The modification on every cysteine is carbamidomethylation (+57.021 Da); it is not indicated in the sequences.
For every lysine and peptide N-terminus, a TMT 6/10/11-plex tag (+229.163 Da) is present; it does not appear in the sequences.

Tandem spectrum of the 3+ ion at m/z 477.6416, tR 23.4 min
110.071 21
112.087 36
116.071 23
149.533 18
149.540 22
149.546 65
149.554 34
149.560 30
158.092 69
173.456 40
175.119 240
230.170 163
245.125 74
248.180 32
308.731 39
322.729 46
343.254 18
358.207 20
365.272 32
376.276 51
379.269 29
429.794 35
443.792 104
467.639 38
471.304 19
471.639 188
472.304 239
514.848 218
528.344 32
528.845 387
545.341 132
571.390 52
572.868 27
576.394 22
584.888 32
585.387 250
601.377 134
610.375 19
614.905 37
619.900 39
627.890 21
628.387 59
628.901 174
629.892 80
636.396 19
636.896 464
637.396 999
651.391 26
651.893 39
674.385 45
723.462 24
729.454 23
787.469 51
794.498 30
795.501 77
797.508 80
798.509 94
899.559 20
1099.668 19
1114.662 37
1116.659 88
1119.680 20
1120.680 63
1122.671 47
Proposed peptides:
* GKLEGLLSR (99%)
Chemical formula: C58[13C]8H117N15[15N]2O17 | Calculated mass: 1429.9022 Da | Precursor error: +0.5 ppm | Backbone bonds with an ion: 8 of 8 | Protein: 5-oxoprolinase (OPLAH, O14841) | Position in protein: 174-182 | Order taken from the database: none
Identified fragments:
110.071 21 n/a
112.087 36 imm(R-NH3)
116.071 23 n/a
149.533 18 n/a
149.540 22 n/a
149.546 65 n/a
149.554 34 n/a
149.560 30 n/a
158.092 69 y_1-NH3
173.456 40 n/a
175.119 240 y_1
230.170 163 tag ion
245.125 74 y_2-NH3
248.180 32 n/a
308.731 39 n/a
322.729 46 b_2^2
343.254 18 n/a
358.207 20 y_3-NH3
365.272 32 n/a
376.276 51 n/a
379.269 29 b_3^2
429.794 35 n/a
443.792 104 b_4^2
467.639 38 n/a
471.304 19 n/a
471.639 188 parent-H2O^3
472.304 239 b_5^2
514.848 218 n/a
528.344 32 n/a
528.845 387 b_6^2
545.341 132 y_5
571.390 52 n/a
572.868 27 y_8^2
576.394 22 n/a
584.888 32 n/a
585.387 250 b_7^2
601.377 134 n/a
610.375 19 n/a
614.905 37 n/a
619.900 39 b_8-H2O^2
627.890 21 n/a
628.387 59 n/a
628.901 174 b_8^2
629.892 80 n/a
636.396 19 n/a
636.896 464 n/a
637.396 999 n/a
651.391 26 n/a
651.893 39 n/a
674.385 45 y_6
723.462 24 n/a
729.454 23 n/a
787.469 51 y_7
794.498 30 n/a
795.501 77 n/a
797.508 80 n/a
798.509 94 n/a
899.559 20 n/a
1099.668 19 n/a
1114.662 37 n/a
1116.659 88 n/a
1119.680 20 n/a
1120.680 63 n/a
1122.671 47 n/a

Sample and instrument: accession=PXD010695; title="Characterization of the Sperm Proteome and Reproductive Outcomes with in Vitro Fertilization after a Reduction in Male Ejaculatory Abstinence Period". Sample species: Homo sapiens. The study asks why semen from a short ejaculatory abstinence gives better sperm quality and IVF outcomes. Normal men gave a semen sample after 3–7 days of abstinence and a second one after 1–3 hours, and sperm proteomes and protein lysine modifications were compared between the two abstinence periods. Sample conditions: material: sperm from semen; clinical group: normal. Digestion of the proteins employed trypsin. Acquisition details: instrument Orbitrap Fusion, fragmentation HCD.